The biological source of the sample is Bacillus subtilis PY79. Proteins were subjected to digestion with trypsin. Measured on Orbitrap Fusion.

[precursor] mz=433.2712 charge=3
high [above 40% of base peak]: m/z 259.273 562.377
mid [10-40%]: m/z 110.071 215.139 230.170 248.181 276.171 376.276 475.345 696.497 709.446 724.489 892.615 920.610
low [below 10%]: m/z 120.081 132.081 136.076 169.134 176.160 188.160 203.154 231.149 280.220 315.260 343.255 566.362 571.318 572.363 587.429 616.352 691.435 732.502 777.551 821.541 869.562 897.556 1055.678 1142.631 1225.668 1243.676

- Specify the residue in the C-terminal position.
  Valine (V)

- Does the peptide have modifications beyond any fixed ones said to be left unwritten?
  Yes. The peptide carries the following: a TMT 6/10/11-plex tag on the N-terminus and a TMT 6/10/11-plex tag on K1.

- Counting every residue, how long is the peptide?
  7 residues.

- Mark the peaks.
  215.139: y2 +PV, 587.429: b1 +[TMT6plex]-K[TMT6plex], 724.489: b2 +H, 821.541: b3 +P, 920.610: b4 +V, 696.497: a2, 892.615: a4, 110.071: imm(H), 136.076: imm(Y), 230.170: cleaved tag

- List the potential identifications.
  * [TMT6plex]-K[TMT6plex]HPVYPV, probability 98%